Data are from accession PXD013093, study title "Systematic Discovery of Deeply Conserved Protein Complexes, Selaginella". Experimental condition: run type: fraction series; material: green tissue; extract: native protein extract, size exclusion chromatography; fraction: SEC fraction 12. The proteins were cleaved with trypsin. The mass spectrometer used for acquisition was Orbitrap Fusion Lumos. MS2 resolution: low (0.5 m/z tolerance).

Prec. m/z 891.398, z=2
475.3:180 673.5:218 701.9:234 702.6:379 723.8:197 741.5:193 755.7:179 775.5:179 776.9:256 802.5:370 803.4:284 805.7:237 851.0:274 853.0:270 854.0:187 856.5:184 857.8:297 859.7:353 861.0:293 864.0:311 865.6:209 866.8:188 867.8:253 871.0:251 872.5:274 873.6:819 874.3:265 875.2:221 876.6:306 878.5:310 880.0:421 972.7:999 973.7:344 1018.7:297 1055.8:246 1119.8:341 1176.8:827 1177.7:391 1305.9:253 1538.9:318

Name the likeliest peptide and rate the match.
ESM[Oxidation]LEGFGLEDDQAPK
Estimated confidence: 99%
Runners-up: n/a

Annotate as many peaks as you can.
[(673.5, "y6"), (802.5, "y7"), (972.7, "y9"), (1119.8, "y10"), (1176.8, "y11"), (1305.9, "y12"), (867.8, "b8"), (1538.9, "b14"), (973.7, "y9 M+1"), (1177.7, "y11 M+1")]